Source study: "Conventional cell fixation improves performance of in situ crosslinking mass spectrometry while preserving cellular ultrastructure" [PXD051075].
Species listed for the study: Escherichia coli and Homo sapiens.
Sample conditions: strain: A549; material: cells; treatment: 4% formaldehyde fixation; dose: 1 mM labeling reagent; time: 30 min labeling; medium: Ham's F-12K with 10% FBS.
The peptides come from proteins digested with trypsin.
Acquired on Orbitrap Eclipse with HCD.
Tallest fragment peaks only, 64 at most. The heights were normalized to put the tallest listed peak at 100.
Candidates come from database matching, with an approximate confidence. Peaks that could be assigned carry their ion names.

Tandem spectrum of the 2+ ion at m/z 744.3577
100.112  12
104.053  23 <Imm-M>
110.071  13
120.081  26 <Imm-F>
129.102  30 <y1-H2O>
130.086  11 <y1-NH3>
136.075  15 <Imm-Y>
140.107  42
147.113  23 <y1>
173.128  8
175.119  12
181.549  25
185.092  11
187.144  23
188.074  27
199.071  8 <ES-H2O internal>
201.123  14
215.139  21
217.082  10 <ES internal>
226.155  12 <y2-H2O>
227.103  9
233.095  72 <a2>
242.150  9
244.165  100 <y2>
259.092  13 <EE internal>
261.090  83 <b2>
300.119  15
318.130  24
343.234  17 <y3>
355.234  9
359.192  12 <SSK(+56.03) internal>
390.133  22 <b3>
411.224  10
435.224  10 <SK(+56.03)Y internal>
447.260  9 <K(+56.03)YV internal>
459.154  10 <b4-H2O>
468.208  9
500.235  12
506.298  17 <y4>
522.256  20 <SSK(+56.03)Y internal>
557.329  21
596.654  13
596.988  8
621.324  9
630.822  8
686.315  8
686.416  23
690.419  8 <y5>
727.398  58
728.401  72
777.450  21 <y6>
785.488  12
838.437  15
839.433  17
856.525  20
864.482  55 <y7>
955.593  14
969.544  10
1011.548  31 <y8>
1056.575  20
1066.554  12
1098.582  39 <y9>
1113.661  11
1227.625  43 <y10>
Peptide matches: {"MEESFSSK(+56.03)YVPK": "90%"}
Chemical formula: C67H102N14O22S; Calculated monoisotopic mass: 1486.7014 Da; Precursor error: -0.4 ppm; Matched intensity: 53%; Cleavages seen: 10 of 11; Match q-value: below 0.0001; Protein: Lamina-associated polypeptide 2, isoforms beta/gamma (TMPO, P42167); Protein positions: 382-393; Order taken from the database: M1-E2